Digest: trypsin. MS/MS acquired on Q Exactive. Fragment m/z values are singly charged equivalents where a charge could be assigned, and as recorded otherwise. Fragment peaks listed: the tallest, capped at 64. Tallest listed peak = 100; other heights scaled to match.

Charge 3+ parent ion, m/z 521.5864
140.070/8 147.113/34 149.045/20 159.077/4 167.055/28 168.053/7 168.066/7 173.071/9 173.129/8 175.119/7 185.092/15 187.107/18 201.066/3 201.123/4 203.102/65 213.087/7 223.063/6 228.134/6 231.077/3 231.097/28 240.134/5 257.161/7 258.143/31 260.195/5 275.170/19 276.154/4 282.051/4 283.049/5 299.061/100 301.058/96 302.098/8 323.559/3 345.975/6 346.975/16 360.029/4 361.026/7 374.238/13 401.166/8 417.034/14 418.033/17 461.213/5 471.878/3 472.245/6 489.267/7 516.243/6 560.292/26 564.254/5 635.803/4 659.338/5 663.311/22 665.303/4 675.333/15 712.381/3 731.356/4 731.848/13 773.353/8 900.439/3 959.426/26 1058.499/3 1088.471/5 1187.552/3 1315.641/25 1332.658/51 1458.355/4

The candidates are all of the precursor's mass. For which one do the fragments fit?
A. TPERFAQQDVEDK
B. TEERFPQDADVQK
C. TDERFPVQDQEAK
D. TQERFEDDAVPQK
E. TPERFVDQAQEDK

TEERFPQDADVQK, labeled B.

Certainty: high
Peak identities:
* 203.102 = a2
* 1332.658 = y11
* 147.113 = y1
* 258.143 = y2-NH3
* 231.097 = b2
* 1315.641 = y11-NH3
* 663.311 = b5
* 275.170 = y2
* 675.333 = y6
* 374.238 = y3
* 302.098 = internal DAD
* 401.166 = internal DADV
* 257.161 = y2-H2O
* 213.087 = b2-H2O
* 489.267 = y4
* 516.243 = b4
* 472.245 = y4-NH3
* 731.356 = y12++
* 900.439 = y8